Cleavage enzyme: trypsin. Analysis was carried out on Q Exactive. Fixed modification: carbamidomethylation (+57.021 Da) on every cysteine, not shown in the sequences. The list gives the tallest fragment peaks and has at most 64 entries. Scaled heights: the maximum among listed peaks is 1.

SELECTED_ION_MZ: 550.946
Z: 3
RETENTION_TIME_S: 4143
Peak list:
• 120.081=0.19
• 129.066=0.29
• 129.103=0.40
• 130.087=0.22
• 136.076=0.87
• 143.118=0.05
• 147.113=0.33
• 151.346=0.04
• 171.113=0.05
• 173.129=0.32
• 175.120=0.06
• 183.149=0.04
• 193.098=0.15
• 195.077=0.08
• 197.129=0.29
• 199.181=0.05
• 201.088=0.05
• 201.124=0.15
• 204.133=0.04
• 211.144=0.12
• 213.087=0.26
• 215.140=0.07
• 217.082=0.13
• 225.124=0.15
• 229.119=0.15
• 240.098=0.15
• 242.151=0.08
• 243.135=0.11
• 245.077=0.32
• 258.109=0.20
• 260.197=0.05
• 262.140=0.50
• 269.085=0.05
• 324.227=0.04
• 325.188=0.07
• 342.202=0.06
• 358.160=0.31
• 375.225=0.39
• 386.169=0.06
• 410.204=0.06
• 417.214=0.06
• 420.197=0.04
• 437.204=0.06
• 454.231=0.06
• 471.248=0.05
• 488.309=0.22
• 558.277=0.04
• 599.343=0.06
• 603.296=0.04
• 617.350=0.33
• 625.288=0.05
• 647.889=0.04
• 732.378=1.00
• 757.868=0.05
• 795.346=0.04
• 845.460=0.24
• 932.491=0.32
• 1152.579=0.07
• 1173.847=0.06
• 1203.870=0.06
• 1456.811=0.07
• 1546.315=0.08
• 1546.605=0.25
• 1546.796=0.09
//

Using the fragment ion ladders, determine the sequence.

The neutral mass is 1649.816 Da for the 3+ precursor at m/z 550.946.

Reading from the C-terminal end, the y series starts at water plus a proton (19.018):
y1 147.113: +128.095 = K
y2 262.140: +115.027 = D
y3 375.225: +113.085 = L/I
y4 488.309: +113.084 = L/I
y5 617.350: +129.041 = E
y6 732.378: +115.028 = D
y7 845.460: +113.082 = L/I
y8 932.491: +87.031 = S
y10 1152.579: +220.088 = possibly G + Y (order not shown)
The gap from the last y ion to the whole peptide (MH+) is 498.24, which corresponds to an open gap

Starting from a proton (1.007), the b series reads from the N-terminus:
b? 129.066: +128.059 = possibly Q, or A + G (order not shown)
b? 258.109: +129.043 = E
b? 386.169: +128.060 = Q

Joining the ladders at b 386.169 and y 1152.579: 113.08 = L/I

So far the sequence reads <128.059>EQL<220.088>SLDELLDK, with masses in place of the unread parts. I and L are not distinguished.

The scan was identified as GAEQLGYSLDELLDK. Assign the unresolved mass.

128.059: GA, 128.059 by calculation
220.088: GY, 220.085 by calculation
Peptide mass: 1649.815 Da (calculated).

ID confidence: 0.99
What each peak is: {"129.066": "b2", "129.103": "y1-18", "130.087": "y1-17", "136.076": "imm(Y)", "143.118": "int LG-28", "147.113": "y1", "171.113": "int LG", "173.129": "int SL-28", "201.088": "int AE", "201.124": "int SL", "215.140": "int EL-28", "217.082": "int DE-28", "225.124": "int EL-18", "229.119": "int LD", "240.098": "b3-18", "242.151": "int QL", "243.135": "int EL", "245.077": "int DE", "258.109": "b3", "262.140": "y2", "342.202": "int LLD", "358.160": "int LDE", "375.225": "y3", "386.169": "b4", "471.248": "int LDEL", "488.309": "y4", "599.343": "y5-18", "617.350": "y5", "732.378": "y6", "845.460": "y7", "932.491": "y8", "1152.579": "y10"}